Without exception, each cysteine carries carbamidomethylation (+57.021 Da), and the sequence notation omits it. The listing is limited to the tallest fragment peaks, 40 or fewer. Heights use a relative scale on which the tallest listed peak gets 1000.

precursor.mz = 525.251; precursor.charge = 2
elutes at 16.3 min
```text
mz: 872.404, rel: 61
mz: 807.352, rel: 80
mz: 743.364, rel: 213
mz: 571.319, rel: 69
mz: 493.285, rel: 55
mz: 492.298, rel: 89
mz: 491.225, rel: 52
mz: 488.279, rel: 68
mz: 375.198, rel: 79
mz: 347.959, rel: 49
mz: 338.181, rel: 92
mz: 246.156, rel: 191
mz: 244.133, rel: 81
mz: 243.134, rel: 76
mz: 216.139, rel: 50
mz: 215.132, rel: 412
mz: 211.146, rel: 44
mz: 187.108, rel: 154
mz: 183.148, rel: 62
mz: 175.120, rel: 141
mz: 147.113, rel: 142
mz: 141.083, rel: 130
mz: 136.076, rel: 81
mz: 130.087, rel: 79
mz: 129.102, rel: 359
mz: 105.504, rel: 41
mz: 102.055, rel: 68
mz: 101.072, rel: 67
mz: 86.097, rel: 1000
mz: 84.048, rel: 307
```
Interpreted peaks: 175.120 -> y1, 246.156 -> y2, 375.198 -> y3, 488.279 -> y4, 807.352 -> y7, 243.134 -> b2, 571.319 -> y5-CH4SO, 743.364 -> y7-CH4SO, 86.097 -> immonium L/I, 102.055 -> immonium E
Putative peptide: IEGDM(+15.99)LEAR (confidence 99%)
Formula: C42H72N12O17S; Calculated mass: 1048.4859 Da; Precursor neutral mass: 1048.487 Da

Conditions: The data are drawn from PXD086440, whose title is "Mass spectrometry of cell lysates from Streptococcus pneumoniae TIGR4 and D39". The study covers Streptococcus pneumoniae TIGR4 and Streptococcus pneumoniae D39. The sample: strain: TIGR4; genotype: wild type; material: cell lysate; extract: size-exclusion fractions 4-5, >10 kDa, SDS-PAGE band. Protease for the digest: trypsin. The spectra were recorded on Q Exactive HF.